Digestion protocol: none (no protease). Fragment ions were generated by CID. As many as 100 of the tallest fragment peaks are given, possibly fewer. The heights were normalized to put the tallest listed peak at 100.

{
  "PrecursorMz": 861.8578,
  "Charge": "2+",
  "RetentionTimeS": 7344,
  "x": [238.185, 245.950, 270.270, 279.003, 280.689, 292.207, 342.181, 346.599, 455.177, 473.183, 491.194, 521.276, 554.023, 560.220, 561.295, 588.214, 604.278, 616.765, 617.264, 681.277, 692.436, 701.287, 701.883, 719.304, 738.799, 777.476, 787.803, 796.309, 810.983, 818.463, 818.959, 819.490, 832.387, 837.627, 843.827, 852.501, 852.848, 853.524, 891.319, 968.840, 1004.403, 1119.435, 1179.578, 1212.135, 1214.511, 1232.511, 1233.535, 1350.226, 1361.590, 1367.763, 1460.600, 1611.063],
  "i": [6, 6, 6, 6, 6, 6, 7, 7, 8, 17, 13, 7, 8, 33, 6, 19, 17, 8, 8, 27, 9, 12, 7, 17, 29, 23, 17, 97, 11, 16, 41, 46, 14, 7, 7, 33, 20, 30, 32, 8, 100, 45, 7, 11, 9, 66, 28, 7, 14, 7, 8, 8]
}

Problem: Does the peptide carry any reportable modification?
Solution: Nope.

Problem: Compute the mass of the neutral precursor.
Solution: 1721.701 Da, the result of (m/z minus 1.00728) times 2.

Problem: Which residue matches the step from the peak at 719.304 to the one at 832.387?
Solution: A residue mass of 113.084, that of leucine or isoleucine (L/I), matches the observed gap of 113.083.

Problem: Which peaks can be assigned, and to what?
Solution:
473.183	y4-H2O
491.194	y4
560.220	b10^2
604.278	y5
616.765	b11^2
617.264	b11^2 M+1
681.277	b12^2
701.287	y6-H2O
719.304	y6
738.799	b13^2
796.309	b14^2
832.387	y7
852.848	precursor-H2O^2
891.319	b8
1004.403	b9
1119.435	b10
1214.511	b11-H2O
1232.511	b11

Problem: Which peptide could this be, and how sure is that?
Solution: HDGHDDDVIDIEDDL, high, 99%

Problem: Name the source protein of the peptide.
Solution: Calnexin (CANX, P27824), residues 21 to 35.

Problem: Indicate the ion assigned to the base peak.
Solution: m/z 1004.403 is labelled b9, which refers to the first 9 residues (HDGHDDDVI), charge 1+.

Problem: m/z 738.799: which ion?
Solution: For m/z 738.799, the assignment is b13^2: the first 13 residues (HDGHDDDVIDIED), charge 2+.